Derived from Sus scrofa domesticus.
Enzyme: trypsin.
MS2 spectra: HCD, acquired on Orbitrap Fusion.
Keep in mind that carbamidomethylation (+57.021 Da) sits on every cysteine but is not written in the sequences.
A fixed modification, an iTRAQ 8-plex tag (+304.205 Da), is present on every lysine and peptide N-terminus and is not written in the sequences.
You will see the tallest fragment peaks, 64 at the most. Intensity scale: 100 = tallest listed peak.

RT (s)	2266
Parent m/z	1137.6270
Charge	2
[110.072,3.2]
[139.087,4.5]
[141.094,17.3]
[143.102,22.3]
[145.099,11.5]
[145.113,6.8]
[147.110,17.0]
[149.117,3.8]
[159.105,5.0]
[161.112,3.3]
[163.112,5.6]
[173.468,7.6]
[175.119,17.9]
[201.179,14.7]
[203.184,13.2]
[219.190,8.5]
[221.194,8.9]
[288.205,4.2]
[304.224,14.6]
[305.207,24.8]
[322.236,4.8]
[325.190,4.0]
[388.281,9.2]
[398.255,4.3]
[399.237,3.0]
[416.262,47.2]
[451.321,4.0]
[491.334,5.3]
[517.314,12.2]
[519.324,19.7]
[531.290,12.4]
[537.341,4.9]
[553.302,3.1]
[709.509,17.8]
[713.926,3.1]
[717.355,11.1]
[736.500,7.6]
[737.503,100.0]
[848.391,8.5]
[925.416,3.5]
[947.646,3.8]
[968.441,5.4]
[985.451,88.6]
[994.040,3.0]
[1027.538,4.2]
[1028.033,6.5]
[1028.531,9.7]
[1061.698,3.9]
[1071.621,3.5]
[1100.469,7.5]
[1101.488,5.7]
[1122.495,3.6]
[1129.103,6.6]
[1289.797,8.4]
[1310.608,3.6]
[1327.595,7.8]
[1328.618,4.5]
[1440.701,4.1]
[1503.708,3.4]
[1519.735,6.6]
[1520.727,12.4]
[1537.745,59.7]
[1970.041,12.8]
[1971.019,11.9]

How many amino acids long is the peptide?
Residue count: 14.

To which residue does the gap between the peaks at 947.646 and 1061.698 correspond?
Observed difference: 114.052. Matching residue: asparagine (N). Residue mass: 114.043.

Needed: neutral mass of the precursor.
It is 2273.239 Da, since (m/z − 1.00728) × 2 gives that value.

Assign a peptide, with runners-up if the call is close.
KPLNIDHMGEDQLR
Estimated probability: 99%

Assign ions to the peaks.
110.072 → imm. H
175.119 → y1
288.205 → y2
399.237 → y3-NH3
416.262 → y3
531.290 → y4
553.302 → int(PLNID)
709.509 → a1
713.926 → b7^2
717.355 → y6
737.503 → b1
848.391 → y7
947.646 → b3
968.441 → y8-NH3
985.451 → y8
994.040 → b12^2
1061.698 → b4
1100.469 → y9
1129.103 → prec-NH3^2
1289.797 → b6
1327.595 → y11
1440.701 → y12
1519.735 → y13-H2O
1520.727 → y13-NH3
1537.745 → y13
1970.041 → b12-NH3

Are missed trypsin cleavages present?
No missed sites.

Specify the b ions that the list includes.
b1, b3, b4, b6, b7 and b12.

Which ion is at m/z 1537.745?
The peak at m/z 1537.745 is the ion y13, which here means the last 13 residues (PLNIDHMGEDQLR), charge 1+.